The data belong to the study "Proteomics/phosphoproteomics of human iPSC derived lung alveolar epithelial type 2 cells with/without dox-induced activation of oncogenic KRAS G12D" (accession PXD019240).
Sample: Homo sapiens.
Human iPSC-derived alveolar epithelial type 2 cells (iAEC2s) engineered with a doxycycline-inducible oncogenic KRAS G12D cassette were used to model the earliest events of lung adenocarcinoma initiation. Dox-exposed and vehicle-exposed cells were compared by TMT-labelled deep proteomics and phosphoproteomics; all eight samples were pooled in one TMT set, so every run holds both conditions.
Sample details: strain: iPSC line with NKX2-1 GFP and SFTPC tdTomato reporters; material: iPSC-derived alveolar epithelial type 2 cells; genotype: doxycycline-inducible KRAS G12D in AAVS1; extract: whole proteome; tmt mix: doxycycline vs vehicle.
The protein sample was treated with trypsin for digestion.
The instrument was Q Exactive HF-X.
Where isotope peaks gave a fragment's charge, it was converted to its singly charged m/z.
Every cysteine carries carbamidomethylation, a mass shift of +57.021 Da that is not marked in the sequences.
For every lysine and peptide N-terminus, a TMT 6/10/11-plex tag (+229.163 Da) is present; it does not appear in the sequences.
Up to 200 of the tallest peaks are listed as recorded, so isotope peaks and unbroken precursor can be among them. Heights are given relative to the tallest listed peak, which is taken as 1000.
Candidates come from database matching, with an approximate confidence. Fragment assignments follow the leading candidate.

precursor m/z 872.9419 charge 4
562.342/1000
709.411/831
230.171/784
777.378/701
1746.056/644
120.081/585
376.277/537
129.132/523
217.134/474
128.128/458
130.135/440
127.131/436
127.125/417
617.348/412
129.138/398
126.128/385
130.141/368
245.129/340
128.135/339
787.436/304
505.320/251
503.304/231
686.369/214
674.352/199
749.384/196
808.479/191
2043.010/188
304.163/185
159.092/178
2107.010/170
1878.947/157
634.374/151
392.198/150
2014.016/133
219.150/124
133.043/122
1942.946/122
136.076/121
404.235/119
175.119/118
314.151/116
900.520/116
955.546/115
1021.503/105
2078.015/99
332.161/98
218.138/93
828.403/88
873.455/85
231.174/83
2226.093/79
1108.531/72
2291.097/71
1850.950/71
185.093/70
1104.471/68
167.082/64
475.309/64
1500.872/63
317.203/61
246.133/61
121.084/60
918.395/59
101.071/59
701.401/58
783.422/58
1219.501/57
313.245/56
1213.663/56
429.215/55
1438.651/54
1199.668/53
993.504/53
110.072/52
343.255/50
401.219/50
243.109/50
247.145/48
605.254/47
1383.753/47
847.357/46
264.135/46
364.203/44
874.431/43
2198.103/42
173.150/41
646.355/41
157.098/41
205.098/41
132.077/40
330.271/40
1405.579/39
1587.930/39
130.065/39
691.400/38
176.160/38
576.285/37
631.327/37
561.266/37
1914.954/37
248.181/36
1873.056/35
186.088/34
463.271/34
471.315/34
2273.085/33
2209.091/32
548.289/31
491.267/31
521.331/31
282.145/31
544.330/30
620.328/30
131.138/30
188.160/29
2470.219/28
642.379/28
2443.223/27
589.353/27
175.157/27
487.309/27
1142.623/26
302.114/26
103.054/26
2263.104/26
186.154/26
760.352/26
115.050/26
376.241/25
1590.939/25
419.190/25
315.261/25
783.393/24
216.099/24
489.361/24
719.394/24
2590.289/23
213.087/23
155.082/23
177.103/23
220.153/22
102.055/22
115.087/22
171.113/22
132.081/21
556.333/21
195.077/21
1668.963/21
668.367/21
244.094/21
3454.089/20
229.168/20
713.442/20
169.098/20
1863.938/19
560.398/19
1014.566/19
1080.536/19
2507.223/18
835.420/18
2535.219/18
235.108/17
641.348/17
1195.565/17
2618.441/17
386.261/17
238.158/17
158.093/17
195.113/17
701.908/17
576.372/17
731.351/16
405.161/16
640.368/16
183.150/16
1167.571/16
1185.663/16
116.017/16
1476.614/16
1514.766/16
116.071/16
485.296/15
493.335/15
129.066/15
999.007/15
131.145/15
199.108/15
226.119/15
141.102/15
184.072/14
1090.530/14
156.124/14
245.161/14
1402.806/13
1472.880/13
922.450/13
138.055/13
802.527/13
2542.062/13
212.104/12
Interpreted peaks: y3 (562.342), y4 (709.411), tag ion (230.171), b5 (777.378), imm F (120.081), y1 (376.277), reporter ion (129.132), int. PF-28 (217.134), reporter ion (128.128), reporter ion (130.135), reporter ion (127.131), reporter ion (127.125), b4 (617.348), reporter ion (129.138), reporter ion (126.128), reporter ion (130.141), int. PF (245.129), reporter ion (128.135), y2 (505.320), b3 (503.304), a5 (749.384), y5 (808.479), b13-64 (1878.947), int. PFF (392.198), int. FV-28 (219.150), imm C(cam) (133.043), b13 (1942.946), imm Y (136.076), b2 (404.235), int. PFS-18 (314.151), y6 (955.546), b7 (1021.503), int. PFS (332.161), int. PF-28 13C (218.138), tag ion 13C (231.174), b16-64 (2226.093), b8 (1108.531), int. PS (185.093), int. PS-18 (167.082), a3 (475.309), b1 (317.203), int. PF 13C (246.133), imm F 13C (121.084), imm Q (101.071), int. PSPF (429.215), b11 (1438.651), y8 (1199.668), a7 (993.504), int. FV (247.145), y10 (1383.753), int. PSP-18 (264.135), int. PS-28 (157.098), int. FG (205.098), y4-18 (691.400), int. PSPFF (576.285), a13 (1914.954), b16-17 (2273.085), int. PFFV (491.267), int. KY (521.331), int. PSP (282.145), y3-18 (544.330), int. DM[+15.9949]K (620.328), reporter ion (131.138), b18-64 (2470.219), a4 (589.353), y2-18 (487.309), b5-17 (760.352), a2 (376.241), int. PFSS (419.190), int. DM[+15.9949]KY (783.393), int. SQ (216.099), int. FG-28 (177.103), int. FV-28 13C (220.153), imm E (102.055), int. M[+15.9949]KY (668.367), int. QD (244.094), a8 (1080.536), int. FS (235.108), b9 (1195.565), int. CPF (405.161), a9 (1167.571), b3-18 (485.296), int. KY-28 (493.335), reporter ion (131.145), b8-18 (1090.530)
Interpretation: SSVNCPFSSQDM[+15.9949]KYPSPFFVFGEK [99%]
Mods: oxidation on M12 | Chemical formula: C151[13C]12H241N32[15N]3O45S2 | Error: -0.5 ppm | Explained intensity: 70% | Bond coverage: 18 of 23 | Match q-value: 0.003 | Protein's organism: Homo sapiens